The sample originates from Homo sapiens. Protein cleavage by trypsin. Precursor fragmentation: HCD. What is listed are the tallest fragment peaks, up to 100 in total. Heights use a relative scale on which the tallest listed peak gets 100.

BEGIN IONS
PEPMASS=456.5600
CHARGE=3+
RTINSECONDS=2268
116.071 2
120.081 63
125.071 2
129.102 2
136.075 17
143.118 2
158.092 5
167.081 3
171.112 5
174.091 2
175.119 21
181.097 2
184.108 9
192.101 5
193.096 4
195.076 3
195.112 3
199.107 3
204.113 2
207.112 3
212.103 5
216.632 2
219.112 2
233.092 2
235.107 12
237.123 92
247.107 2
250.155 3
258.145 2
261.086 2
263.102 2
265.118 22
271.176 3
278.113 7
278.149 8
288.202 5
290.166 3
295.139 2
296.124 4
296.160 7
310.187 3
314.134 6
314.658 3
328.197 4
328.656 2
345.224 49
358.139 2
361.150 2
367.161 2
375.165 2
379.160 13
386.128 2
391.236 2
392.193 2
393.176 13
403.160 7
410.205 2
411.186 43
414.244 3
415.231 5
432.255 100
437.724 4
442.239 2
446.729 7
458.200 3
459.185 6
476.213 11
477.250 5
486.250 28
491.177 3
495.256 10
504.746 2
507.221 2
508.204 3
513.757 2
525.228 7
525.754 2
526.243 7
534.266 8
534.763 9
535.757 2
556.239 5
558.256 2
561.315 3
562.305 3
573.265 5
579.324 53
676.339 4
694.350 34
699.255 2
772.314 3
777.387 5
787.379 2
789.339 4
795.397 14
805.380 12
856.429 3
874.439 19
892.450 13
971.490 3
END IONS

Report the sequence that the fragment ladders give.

The precursor m/z of 456.5600 at charge 3+ translates to a neutral mass of 1366.658 Da.

Series: y; read from: C-terminus; start: water plus a proton (19.018):
y1 175.119: +156.101 = R
y2 288.202: +113.083 = L/I
y3 345.224: +57.022 = G
y4 432.255: +87.031 = S
y5 579.324: +147.069 = F
y6 694.350: +115.026 = D
y7 795.397: +101.047 = T
y8 892.450: +97.053 = P
Final y -> MH+: 475.22 = an open gap

In the b series, reading runs from the N-terminus and begins at a proton (1.007):
b2 265.118: +264.111 = possibly T + Y
b3 379.160: +114.042 = N
b4 476.213: +97.053 = P
b5 573.265: +97.052 = P
b7 789.339: +216.074 = possibly D + T, or E + S

These singly charged ions give only part of the sequence: {264.111}NPPTDFSGLR. Mass does not tell L from I, so L stands for either.

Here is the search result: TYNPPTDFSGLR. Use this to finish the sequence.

264.111 Da is TY, whose residues add up to 264.111.
Whole peptide: calculated 1366.652 Da, measured 1366.658.

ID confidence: fairly high
Peaks accounted for: y4 = 432.255; a2 = 237.123; Imm-F = 120.081; y5 = 579.324; y3 = 345.224; internal-PPTD = 411.186; y6 = 694.350; y9-H2O^2 = 486.250; b2 = 265.118; y1 = 175.119; y8-H2O = 874.439; Imm-Y = 136.075; y7 = 795.397; y8 = 892.450; b3 = 379.160; internal-FS = 235.107; b4 = 476.213; y9^2 = 495.256; internal-NP-CO = 184.108; internal-PPT-H2O = 278.149; internal-PPT = 296.160; y8^2 = 446.729; internal-YN = 278.113; internal-PTD = 314.134; b4-NH3 = 459.185; y7-H2O = 777.387; y2 = 288.202; y1-NH3 = 158.092; internal-NP = 212.103; b5-NH3 = 556.239; y4-NH3 = 415.231; internal-GL = 171.112; b5 = 573.265; b7 = 789.339; y8-H2O^2 = 437.724; y3-NH3 = 328.197; y6-H2O = 676.339; internal-PTD-H2O = 296.124; y5^2 = 290.166; internal-FS-CO = 207.112; y2-NH3 = 271.176; y5-H2O = 561.315; y4-H2O = 414.244; y9-H2O = 971.490; b7-NH3 = 772.314; internal-PP = 195.112; internal-PT = 199.107; b4-H2O = 458.200; b3-H2O = 361.150; internal-GL-CO = 143.118; b2-H2O = 247.107; internal-PT-H2O = 181.097; y4^2 = 216.632; internal-DF = 263.102; internal-YNP = 375.165; internal-PPTDF = 558.256; internal-NPPT = 410.205; internal-SGL = 258.145